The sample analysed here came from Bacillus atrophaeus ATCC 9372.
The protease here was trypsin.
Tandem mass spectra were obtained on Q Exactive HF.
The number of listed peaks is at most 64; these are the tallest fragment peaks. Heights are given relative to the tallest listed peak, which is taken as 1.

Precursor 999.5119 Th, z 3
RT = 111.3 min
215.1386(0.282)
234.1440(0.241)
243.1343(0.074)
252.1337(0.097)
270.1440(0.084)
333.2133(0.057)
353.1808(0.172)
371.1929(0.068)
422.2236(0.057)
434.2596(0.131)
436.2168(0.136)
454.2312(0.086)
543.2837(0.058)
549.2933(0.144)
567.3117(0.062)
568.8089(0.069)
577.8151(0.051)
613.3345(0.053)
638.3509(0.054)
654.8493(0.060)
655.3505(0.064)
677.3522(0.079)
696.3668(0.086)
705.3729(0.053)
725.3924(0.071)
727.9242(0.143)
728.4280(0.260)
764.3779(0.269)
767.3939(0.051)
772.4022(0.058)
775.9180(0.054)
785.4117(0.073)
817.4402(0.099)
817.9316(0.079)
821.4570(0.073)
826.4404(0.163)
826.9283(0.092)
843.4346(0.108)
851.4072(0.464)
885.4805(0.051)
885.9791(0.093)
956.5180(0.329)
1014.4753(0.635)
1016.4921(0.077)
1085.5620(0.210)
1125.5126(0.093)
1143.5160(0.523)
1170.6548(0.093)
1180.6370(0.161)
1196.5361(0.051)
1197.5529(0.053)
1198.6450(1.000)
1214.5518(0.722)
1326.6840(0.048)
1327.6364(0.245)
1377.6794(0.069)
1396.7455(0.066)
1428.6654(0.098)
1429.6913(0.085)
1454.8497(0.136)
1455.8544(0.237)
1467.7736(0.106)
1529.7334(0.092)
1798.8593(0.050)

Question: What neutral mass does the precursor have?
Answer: In daltons, 2995.514, from (m/z − 1.00728) × 3.

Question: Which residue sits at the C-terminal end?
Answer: The residue is lysine (K).

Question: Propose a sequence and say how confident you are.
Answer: EIPFERLEALPTATTLAEYSSQDTVSK (confident)

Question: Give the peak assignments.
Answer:
a2 215.14
y2 234.14
b2 243.13
internal PTA-H2O 252.13
internal PTA 270.14
y3 333.21
internal PTAT 371.19
y4 434.26
b9++ 543.28
y5 549.29
y6 677.35
b13-H2O++ 725.39
y7 764.38
b6 772.40
b14-H2O++ 775.92
b15-H2O++ 826.44
b15-NH3++ 826.93
y8 851.41
b7 885.48
y9 1014.48
b9 1085.56
y10-H2O 1125.51
y10 1143.52
a10 1170.65
b10-H2O 1180.64
y11-H2O 1196.54
b10 1198.65
y11 1214.55
y12 1327.64
y25++ 1377.68
b12 1396.75
b13 1467.77
y14 1529.73
y17 1798.86